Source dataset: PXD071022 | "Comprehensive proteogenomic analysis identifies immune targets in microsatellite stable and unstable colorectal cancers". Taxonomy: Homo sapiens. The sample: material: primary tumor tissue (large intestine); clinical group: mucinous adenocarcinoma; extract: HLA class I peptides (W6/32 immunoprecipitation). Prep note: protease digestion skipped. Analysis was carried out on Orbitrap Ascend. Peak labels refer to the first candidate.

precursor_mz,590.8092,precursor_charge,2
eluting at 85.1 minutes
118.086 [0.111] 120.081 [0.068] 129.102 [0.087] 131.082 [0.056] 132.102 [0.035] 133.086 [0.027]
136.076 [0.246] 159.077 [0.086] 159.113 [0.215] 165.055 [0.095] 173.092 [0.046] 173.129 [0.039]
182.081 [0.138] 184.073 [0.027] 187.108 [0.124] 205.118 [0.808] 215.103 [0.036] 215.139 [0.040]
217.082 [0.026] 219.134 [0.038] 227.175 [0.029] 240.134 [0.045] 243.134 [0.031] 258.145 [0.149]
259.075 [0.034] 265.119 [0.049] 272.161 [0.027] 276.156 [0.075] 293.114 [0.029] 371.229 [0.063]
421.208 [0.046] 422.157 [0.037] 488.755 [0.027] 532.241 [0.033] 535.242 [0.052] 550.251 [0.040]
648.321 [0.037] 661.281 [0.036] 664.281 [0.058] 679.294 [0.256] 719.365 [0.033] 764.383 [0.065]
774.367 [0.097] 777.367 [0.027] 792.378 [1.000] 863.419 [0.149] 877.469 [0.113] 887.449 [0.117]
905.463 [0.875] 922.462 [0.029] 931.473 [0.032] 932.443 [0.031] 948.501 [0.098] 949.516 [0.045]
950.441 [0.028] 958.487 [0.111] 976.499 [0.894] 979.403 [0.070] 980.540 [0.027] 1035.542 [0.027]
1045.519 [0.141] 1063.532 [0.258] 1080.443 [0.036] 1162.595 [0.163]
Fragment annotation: {"118.09": "y1", "131.08": "internal-AS-CO", "136.08": "immonium Y", "159.08": "internal-AS", "187.11": "y2-H2O", "205.12": "y2", "215.14": "internal-EL-CO", "227.18": "internal-LL", "240.13": "b2-H2O", "243.13": "internal-EL", "258.15": "b2", "265.12": "internal-EY-CO", "272.16": "internal-LAS", "276.16": "y3", "293.11": "internal-EY", "371.23": "y4-H2O", "421.21": "b3", "422.16": "internal-EYE", "488.76": "b8(2+)", "532.24": "b4-H2O", "535.24": "internal-YEEL", "550.25": "b4", "661.28": "b5-H2O", "679.29": "b5", "764.38": "a6", "774.37": "b6-H2O", "792.38": "b6", "877.47": "a7", "887.45": "b7-H2O", "905.46": "b7", "948.50": "a8", "958.49": "b8-H2O", "976.50": "b8", "1035.54": "a9", "1045.52": "b9-H2O", "1063.53": "b9"}
Best hit: KEYEELLASV
Match probability: 99%
Mods: none
Formula: C53H85N11O19
Monoisotopic mass: 1179.6023 Da
Precursor mass error: +1.3 ppm
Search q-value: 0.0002
From protein: Protein POF1B (POF1B, Q8WVV4)
Location: 371-380
Protein's organism: Homo sapiens
Order not fixed by the main ion series: K1-E2